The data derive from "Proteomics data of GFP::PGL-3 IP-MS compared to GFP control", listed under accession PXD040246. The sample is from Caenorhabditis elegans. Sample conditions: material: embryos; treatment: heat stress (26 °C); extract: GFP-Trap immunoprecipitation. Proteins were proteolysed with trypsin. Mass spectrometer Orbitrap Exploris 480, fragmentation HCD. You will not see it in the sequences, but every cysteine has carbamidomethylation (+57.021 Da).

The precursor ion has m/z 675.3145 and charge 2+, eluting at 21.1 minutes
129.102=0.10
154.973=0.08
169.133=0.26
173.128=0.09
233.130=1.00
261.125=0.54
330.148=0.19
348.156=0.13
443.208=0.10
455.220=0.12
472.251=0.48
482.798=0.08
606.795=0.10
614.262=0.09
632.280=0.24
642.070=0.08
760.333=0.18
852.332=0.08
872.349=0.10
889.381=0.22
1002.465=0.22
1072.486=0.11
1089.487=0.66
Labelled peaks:
| m/z | ion |
|---|---|
| 129.102 | y1-H2O |
| 233.130 | a2 |
| 261.125 | b2 |
| 330.148 | b3-H2O |
| 348.156 | b3 |
| 455.220 | y4-NH3 |
| 472.251 | y4 |
| 632.280 | y5 |
| 760.333 | y6 |
| 872.349 | y7-NH3 |
| 889.381 | y7 |
| 1002.465 | y8 |
Peptide: M[Oxidation]LSIEQCPNNK - secure
Formula: C54H92N16O20S2 | Calculated mass: 1348.6115 Da | Precursor error: +2.2 ppm | Cleavages seen: 6 of 10 | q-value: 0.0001 | Precursor neutral mass: 1348.614 Da